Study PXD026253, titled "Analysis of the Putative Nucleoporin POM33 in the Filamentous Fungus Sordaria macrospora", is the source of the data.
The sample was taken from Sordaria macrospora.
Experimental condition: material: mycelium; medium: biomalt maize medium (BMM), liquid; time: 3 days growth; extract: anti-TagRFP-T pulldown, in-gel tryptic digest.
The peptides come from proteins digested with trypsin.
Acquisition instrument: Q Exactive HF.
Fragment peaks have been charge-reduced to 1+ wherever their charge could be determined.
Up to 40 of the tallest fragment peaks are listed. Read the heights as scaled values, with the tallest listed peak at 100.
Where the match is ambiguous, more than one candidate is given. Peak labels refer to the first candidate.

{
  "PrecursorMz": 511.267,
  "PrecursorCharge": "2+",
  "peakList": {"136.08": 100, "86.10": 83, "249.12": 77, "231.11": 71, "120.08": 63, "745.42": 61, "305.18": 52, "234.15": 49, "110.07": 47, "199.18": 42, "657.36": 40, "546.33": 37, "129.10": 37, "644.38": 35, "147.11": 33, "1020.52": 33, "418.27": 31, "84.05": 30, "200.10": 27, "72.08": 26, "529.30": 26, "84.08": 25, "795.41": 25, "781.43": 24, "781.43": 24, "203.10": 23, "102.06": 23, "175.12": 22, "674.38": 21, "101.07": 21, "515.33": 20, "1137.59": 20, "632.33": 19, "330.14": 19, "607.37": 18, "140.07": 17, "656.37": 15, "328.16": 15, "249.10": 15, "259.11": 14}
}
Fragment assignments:
y1+	147.11
y2+	234.15
y3+	305.18
y4+	418.27
y5+	546.33
y6+	674.38
y7+	745.42
y1-H2O+	129.10
y5-NH3+	529.30
y6-H2O+	656.37
y6-NH3+	657.36
b2-H2O+	259.11
b3-H2O+	330.14
a1+	102.06
a2+	249.12
AQ internal	200.10
AQQ internal	328.16
immonium E-H2O	84.05
immonium K-NH3	84.08
immonium L/I	86.10
immonium Q	101.07
immonium F	120.08
Call: EFAQQLASK (secure, 99%)
PTMs: none | Chemical formula: C45H72N12O15 | Calculated mass: 1020.5240 Da | Share of listed intensity explained: 58% | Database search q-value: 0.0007 | Protein: Very-long-chain 3-oxoacyl-CoA reductase (SMACR_01146, A0A8S8ZU05) | Residues: 78-86 | Neutral mass: 1020.519 Da